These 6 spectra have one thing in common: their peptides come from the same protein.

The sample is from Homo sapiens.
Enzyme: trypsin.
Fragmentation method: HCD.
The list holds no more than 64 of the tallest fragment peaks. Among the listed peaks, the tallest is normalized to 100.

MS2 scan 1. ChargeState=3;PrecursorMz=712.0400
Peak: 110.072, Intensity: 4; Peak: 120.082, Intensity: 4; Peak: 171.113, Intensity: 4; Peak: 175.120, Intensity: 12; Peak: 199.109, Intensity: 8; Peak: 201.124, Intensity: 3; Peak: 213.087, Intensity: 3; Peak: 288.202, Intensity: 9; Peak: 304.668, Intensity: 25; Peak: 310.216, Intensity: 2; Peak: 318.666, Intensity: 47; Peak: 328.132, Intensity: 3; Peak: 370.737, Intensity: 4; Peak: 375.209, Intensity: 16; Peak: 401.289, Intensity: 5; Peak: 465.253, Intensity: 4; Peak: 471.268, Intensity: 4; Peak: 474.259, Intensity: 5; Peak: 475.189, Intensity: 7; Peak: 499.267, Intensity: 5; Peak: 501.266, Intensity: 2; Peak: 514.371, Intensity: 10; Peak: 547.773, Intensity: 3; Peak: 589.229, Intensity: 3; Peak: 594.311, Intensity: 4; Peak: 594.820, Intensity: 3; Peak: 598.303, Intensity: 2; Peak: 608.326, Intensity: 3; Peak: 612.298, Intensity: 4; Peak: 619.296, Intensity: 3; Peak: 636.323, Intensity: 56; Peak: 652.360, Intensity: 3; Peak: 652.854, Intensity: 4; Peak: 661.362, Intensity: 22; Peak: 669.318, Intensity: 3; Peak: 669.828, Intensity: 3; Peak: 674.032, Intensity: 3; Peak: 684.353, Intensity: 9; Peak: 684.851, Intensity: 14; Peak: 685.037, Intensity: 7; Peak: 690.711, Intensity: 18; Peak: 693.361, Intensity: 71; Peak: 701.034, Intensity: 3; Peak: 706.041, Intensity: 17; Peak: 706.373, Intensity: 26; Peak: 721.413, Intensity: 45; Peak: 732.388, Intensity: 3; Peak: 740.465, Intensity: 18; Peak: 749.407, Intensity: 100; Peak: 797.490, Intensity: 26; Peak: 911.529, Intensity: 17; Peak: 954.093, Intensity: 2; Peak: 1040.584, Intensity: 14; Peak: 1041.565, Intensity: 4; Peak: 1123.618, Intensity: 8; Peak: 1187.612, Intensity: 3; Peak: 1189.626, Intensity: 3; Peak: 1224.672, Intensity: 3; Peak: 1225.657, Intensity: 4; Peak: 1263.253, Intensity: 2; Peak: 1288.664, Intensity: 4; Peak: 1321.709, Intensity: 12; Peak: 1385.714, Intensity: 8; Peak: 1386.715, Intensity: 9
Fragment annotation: 749.407 (b6) | 693.361 (y12^2) | 636.323 (b5) | 318.666 (b5^2) | 721.413 (a6) | 706.373 (prec-NH3^3) | 797.490 (y7) | 661.362 (y12-CH4SO^2) | 740.465 (y6) | 690.711 (prec-CH4SO^3) | 706.041 (prec-H2O^3) | 911.529 (y8) | 375.209 (b6^2) | 684.851 (y12-NH3^2) | 1040.584 (y9) | 175.120 (y1) | 1321.709 (y12-CH4SO) | 514.371 (y4) | 288.202 (y2) | 684.353 (y12-H2O^2) | 1386.715 (y12 M+1) | 1385.714 (y12) | 199.109 (internal PT) | 1123.618 (y10-CH4SO) | 475.189 (internal PTM(ox)E) | 474.259 (b8^2) | 401.289 (y3) | 499.267 (b4) | 465.253 (b8-H2O^2) | 1288.664 (y11) | 171.113 (internal PT-CO) | 471.268 (a4) | 370.737 (y6^2) | 594.311 (y10^2) | 612.298 (b10^2) | 110.072 (imm. H) | 732.388 (b6-NH3) | 589.229 (internal PTM(ox)EN) | 669.318 (b11^2) | 547.773 (b9^2) | 619.296 (b5-NH3) | 1187.612 (y10) | 608.326 (a5)
Ranking:
1. DRNLHIPTM(ox)ENGPELILR - 99%

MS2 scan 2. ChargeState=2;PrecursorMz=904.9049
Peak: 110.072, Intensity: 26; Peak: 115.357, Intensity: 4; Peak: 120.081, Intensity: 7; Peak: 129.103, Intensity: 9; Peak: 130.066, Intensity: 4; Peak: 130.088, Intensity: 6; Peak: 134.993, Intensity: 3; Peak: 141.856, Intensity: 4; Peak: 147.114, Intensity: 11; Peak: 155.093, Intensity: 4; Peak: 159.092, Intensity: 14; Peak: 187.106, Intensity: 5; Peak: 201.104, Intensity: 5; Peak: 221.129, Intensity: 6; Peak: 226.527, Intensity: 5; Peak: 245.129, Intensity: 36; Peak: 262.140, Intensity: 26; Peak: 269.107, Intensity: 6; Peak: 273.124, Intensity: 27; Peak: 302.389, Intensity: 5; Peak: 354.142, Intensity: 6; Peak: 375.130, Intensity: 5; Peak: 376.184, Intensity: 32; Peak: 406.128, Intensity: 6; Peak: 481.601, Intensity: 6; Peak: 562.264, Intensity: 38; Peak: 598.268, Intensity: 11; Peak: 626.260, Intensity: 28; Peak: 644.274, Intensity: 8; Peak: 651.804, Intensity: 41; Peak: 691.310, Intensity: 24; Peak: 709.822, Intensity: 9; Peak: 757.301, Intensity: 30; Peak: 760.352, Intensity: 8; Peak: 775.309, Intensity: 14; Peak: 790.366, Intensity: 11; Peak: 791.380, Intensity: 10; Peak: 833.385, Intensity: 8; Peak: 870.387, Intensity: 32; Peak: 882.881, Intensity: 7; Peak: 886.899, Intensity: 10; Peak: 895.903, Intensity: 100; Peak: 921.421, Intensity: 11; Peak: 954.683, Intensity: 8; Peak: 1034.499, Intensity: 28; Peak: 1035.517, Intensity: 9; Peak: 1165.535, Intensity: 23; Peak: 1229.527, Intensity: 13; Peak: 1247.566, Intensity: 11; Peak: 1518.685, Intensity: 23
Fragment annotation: 895.903 (prec-H2O^2) | 651.804 (y10^2) | 562.264 (y4) | 376.184 (y3) | 870.387 (b7-H2O) | 757.301 (b6-H2O) | 1034.499 (y8) | 626.260 (b5-H2O) | 273.124 (b2-H2O) | 262.140 (y2) | 110.072 (imm. H) | 691.310 (y5) | 1165.535 (y9) | 1518.685 (y12) | 775.309 (b6) | 159.092 (imm. W) | 1229.527 (b10-H2O) | 147.114 (y1) | 790.366 (y6) | 921.421 (y7) | 1247.566 (b10) | 129.103 (y1-H2O) | 644.274 (b5) | 833.385 (y13^2) | 120.081 (imm. F) | 130.088 (y1-NH3) | 354.142 (internal TDH) | 269.107 (internal HM)
Ranking:
1. (ac)-TFTDHMLMVEWNDK - 99%

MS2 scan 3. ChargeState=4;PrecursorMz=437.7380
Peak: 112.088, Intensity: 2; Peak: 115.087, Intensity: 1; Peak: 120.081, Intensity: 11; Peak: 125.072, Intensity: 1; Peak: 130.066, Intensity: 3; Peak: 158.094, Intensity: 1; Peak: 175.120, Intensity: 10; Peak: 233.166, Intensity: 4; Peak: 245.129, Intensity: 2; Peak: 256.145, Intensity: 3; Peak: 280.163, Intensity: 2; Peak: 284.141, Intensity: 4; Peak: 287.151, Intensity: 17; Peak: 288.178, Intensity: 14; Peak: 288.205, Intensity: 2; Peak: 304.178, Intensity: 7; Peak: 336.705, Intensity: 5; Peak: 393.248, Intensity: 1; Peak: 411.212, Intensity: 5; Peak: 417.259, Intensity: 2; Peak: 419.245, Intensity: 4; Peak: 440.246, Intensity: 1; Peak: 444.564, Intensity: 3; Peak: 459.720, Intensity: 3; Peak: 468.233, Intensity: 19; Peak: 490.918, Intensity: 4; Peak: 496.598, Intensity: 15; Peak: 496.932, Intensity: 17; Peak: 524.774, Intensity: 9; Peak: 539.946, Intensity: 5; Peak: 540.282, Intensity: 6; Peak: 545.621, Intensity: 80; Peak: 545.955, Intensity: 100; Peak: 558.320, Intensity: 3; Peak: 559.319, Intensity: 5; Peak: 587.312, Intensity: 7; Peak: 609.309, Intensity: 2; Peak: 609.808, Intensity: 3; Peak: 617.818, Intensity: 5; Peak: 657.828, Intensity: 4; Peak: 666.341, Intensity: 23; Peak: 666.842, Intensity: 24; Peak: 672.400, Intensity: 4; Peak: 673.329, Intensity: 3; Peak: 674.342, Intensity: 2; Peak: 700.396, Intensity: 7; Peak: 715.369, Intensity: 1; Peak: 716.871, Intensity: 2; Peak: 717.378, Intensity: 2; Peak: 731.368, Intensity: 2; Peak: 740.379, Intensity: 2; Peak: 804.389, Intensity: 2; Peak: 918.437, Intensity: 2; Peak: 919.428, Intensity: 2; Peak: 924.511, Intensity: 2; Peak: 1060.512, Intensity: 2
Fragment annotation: 545.955 (y12^3 M+1) | 545.621 (y12^3) | 666.842 (y10^2 M+1) | 666.341 (y10^2) | 468.233 (y7^2) | 496.932 (y11^3 M+1) | 496.598 (y11^3) | 288.178 (y4^2) | 120.081 (imm. F) | 175.120 (y1) | 524.774 (y8^2) | 700.396 (b5) | 587.312 (internal FRPW) | 304.178 (internal FR) | 411.212 (y6^2) | 617.818 (y9^2) | 284.141 (internal PW) | 672.400 (a5) | 233.166 (a2) | 419.245 (y3) | 657.828 (y10-NH3^2) | 558.320 (y4-NH3) | 444.564 (y10^3) | 459.720 (y7-NH3^2) | 256.145 (internal PW-CO) | 609.808 (y9-NH3^2 M+1) | 804.389 (y6-NH3) | 417.259 (b3) | 918.437 (y7-NH3) | 609.309 (y9-NH3^2) | 112.088 (imm. R-NH3) | 288.205 (y2) | 158.094 (y1-NH3) | 440.246 (internal RPW)
Ranking:
1. LFRPWLNMDRMLR - 99%

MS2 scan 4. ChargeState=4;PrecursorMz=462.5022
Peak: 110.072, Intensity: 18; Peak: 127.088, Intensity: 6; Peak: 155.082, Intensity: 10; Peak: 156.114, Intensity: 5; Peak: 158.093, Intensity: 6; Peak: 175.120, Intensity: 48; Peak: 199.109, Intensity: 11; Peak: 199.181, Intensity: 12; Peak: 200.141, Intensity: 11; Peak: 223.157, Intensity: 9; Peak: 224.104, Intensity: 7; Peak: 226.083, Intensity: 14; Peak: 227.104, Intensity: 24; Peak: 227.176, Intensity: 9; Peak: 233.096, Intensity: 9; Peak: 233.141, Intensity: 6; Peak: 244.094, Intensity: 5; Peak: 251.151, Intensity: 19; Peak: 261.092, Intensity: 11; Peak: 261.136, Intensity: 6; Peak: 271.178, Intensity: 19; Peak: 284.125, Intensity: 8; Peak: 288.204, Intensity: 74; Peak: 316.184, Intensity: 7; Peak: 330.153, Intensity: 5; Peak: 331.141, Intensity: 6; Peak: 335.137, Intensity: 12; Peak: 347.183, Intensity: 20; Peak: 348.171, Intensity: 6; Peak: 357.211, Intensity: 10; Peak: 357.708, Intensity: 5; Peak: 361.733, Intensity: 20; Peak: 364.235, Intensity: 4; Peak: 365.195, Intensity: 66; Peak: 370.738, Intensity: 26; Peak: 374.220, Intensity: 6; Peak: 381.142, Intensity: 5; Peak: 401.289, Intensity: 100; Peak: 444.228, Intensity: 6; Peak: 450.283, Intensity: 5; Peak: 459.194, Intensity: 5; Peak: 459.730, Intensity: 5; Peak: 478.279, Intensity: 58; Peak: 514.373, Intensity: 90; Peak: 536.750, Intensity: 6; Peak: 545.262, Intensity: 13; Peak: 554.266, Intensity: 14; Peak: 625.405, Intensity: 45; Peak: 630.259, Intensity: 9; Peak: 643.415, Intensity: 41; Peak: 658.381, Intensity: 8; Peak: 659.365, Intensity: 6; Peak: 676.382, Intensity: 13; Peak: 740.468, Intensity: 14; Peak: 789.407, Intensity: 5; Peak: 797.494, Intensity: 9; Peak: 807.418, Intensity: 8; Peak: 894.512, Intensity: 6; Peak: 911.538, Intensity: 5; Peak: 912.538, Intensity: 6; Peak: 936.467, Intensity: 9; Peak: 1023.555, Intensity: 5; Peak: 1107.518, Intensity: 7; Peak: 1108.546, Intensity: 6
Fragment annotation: 401.289 (y3) | 514.373 (y4) | 288.204 (y2) | 365.195 (b3) | 478.279 (b4) | 175.120 (y1) | 625.405 (y5-H2O) | 643.415 (y5) | 370.738 (y6^2) | 227.104 (internal PE) | 361.733 (y6-H2O^2) | 347.183 (b3-H2O) | 251.151 (internal LH) | 271.178 (y2-NH3) | 110.072 (imm. H) | 226.083 (internal EN-H2O) | 554.266 (b10^2) | 740.468 (y6) | 676.382 (b6) | 545.262 (b10-H2O^2) | 199.181 (internal LI-CO) | 199.109 (internal PT) | 200.141 (a2) | 261.092 (internal ME) | 155.082 (internal GP) | 227.176 (internal LI) | 223.157 (internal LH-CO) | 797.494 (y7) | 233.096 (internal TM) | 936.467 (b8) | 630.259 (internal PTMENG) | 284.125 (internal GPE) | 807.418 (b7) | 1107.518 (b10) | 158.093 (y1-NH3) | 894.512 (y8-NH3) | 127.088 (internal GP-CO) | 348.171 (b3-NH3) | 789.407 (b7-H2O) | 911.538 (y8) | 450.283 (a4) | 1023.555 (y9-NH3) | 244.094 (internal EN) | 459.730 (b8-H2O^2) | 459.194 (internal PTME) | 364.235 (internal LHI)
Ranking:
1. NLHIPTMENGPELILR - 99%

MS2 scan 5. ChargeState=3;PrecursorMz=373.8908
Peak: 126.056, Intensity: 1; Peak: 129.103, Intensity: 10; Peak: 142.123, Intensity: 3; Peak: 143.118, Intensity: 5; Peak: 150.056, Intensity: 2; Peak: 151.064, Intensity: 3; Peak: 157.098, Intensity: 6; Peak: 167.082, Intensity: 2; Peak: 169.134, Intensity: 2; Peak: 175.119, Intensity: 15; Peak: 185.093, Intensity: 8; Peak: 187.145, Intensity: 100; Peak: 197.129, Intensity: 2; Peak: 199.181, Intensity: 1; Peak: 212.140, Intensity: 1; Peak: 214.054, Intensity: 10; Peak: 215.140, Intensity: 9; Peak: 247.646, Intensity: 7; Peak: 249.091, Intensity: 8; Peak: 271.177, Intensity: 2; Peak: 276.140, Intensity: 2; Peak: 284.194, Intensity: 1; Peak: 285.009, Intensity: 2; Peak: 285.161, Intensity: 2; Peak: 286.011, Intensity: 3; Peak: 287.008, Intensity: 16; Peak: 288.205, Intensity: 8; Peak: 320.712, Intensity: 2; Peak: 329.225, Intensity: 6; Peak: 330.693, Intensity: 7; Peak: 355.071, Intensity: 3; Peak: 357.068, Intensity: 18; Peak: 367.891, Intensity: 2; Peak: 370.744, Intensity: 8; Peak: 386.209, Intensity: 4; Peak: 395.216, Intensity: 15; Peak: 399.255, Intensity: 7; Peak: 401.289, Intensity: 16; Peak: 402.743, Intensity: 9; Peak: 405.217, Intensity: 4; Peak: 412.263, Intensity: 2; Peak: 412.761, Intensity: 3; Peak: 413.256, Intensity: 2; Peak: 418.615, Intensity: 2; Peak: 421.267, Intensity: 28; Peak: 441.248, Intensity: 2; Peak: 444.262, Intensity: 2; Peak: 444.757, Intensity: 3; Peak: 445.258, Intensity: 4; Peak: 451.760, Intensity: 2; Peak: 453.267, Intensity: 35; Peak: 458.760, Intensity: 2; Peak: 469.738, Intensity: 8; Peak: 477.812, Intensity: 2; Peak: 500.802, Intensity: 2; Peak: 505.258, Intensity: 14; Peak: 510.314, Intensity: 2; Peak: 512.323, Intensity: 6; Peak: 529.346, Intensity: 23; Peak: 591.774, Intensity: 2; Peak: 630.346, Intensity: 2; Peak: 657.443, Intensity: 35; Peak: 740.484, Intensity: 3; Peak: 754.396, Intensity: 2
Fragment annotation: 187.145 (a2) | 657.443 (y5) | 453.267 (y7^2) | 421.267 (y7-CH4SO^2) | 529.346 (y4) | 401.289 (y3) | 175.119 (y1) | 402.743 (y6^2) | 215.140 (b2) | 288.205 (y2) | 249.091 (internal TM(ox)) | 370.744 (y6-CH4SO^2) | 329.225 (y5^2) | 512.323 (y4-NH3) | 445.258 (y7-NH3^2 M+1) | 444.757 (y7-NH3^2) | 740.484 (y6-CH4SO) | 320.712 (y5-NH3^2) | 444.262 (y7-H2O^2) | 367.891 (prec-H2O^3) | 276.140 (internal M(ox)K) | 271.177 (y2-NH3) | 500.802 (y8-H2O^2) | 197.129 (b2-H2O)
Ranking:
1. TITM(ox)KQLLR - 99%

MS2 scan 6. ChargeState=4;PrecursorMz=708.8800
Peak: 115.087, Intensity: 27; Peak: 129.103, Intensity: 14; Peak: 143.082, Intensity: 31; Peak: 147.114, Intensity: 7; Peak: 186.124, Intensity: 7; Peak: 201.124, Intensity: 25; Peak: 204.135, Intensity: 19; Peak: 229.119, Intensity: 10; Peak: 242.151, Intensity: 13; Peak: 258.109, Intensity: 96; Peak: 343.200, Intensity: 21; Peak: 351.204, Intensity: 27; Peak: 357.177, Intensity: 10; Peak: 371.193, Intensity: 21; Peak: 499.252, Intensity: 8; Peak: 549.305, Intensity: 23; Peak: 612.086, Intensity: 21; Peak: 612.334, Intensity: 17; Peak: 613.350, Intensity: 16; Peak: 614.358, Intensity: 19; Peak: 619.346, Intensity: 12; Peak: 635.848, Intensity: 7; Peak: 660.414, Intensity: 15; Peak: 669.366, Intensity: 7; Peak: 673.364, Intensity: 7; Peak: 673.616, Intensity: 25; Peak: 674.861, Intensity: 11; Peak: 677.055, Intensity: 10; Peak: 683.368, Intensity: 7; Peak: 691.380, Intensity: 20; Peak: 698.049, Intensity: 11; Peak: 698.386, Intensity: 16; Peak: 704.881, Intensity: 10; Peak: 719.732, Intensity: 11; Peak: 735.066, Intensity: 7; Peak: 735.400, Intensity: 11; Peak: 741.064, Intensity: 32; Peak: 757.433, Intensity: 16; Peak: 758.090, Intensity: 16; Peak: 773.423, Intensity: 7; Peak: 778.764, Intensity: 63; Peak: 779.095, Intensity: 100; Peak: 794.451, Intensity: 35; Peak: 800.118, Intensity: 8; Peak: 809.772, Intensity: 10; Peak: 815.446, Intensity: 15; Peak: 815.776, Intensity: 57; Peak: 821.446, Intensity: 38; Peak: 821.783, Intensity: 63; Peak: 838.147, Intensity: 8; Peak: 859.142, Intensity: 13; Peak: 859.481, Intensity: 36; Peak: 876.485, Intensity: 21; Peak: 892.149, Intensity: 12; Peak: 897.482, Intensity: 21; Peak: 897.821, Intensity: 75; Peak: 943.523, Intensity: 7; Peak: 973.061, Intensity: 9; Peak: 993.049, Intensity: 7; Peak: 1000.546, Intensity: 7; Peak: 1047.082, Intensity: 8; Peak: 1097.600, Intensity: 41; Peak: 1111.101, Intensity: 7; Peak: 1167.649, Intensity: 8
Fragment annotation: 779.095 (y21^3 M+1) | 258.109 (b3) | 778.764 (y21^3) | 821.783 (y22^3 M+1) | 1097.600 (y11) | 821.446 (y22^3) | 859.481 (y23^3 M+1) | 794.451 (y15^2) | 741.064 (y20^3) | 143.082 (b2) | 115.087 (a2) | 351.204 (y3) | 201.124 (internal DL-CO) | 549.305 (y11^2) | 371.193 (b4) | 897.482 (y24^3) | 343.200 (a4) | 204.135 (y2) | 612.334 (b6) | 698.386 (y19^3 M+1) | 613.350 (y12^2) | 660.414 (y6) | 129.103 (y1-H2O) | 859.142 (y23^3) | 242.151 (internal LQ) | 698.049 (y19^3) | 229.119 (internal DL) | 357.177 (internal DLQ) | 973.061 (y18^2) | 1167.649 (y21^2) | 499.252 (b5) | 943.523 (y9) | 1111.101 (y20^2) | 1000.546 (y10) | 186.124 (y2-H2O) | 147.114 (y1) | 673.364 (y24^4)
Ranking:
1. AADLQLEM(ox)TQKPHKKPGPGEPLVFGK - 90%

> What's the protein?
Branched-chain-amino-acid aminotransferase, mitochondrial (BCAT2, O15382).

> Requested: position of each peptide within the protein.
AADLQLEMTQKPHKKPGPGEPLVFGK (34-59), TFTDHMLMVEWNDK (60-73), LFRPWLNMDRMLR (117-129), TITMKQLLR (317-325), DRNLHIPTMENGPELILR (354-371), NLHIPTMENGPELILR (356-371).

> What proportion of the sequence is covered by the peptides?
A total of 80 of 392 residues (20%).